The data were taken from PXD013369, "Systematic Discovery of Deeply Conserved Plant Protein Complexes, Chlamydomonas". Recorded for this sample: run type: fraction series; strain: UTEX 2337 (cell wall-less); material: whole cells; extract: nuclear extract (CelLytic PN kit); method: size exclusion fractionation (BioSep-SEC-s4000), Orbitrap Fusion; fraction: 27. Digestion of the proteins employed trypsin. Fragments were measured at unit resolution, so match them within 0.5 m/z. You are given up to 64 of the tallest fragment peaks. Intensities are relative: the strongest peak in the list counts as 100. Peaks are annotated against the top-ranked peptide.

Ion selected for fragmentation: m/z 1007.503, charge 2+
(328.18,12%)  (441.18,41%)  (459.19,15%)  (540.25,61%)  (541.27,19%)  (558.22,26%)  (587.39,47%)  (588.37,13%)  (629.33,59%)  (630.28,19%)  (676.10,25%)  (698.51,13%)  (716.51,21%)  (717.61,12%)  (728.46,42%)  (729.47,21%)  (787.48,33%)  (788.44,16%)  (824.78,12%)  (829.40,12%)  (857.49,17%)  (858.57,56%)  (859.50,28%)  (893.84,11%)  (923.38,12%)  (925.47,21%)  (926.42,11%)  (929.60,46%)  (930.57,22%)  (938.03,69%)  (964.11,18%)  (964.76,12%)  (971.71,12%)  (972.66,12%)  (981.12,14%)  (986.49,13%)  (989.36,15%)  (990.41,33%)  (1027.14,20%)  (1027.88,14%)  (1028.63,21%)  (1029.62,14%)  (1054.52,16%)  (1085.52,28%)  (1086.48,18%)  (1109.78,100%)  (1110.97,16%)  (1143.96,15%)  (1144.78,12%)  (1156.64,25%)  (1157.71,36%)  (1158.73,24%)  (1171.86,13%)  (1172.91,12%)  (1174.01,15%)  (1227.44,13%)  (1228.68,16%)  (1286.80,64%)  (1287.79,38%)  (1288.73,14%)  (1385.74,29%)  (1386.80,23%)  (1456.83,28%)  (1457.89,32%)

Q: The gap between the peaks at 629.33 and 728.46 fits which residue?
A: Difference 99.13, in line with valine (V) (residue mass 99.07).

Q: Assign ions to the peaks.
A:
  587.39 y6
  716.51 y7
  787.48 y8
  858.57 y9
  929.60 y10
  1028.63 y11
  1157.71 y12
  1286.80 y13
  1385.74 y14
  1456.83 y15
  459.19 b4
  558.22 b5
  629.33 b6
  728.46 b7
  857.49 b8
  986.49 b9
  1085.52 b10
  1156.64 b11
  441.18 b4-H2O
  540.25 b5-H2O
  829.40 a8
  541.27 b5-H2O M+1
  588.37 y6 M+1
  630.28 b6 M+1
  717.61 y7 M+1
  729.47 b7 M+1
  788.44 y8 M+1
  859.50 y9 M+1
  930.57 y10 M+1
  1029.62 y11 M+1
  1086.48 b10 M+1
  1158.73 y12 M+1
  1287.79 y13 M+1
  1386.80 y14 M+1
  1457.89 y15 M+1

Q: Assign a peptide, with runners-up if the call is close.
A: [+42.0106]-ADETVAVEEVAAAEPASGKK
Probability: 0.99

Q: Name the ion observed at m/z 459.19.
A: m/z 459.19 = b4; the first 4 residues (ADET), charge 1+.

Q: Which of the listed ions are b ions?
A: b4, b5, b6, b7, b8, b9, b10 and b11.

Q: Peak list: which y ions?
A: y6, y7, y8, y9, y10, y11, y12, y13, y14 and y15.

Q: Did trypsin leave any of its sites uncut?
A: Yes: after K19 (1 in all).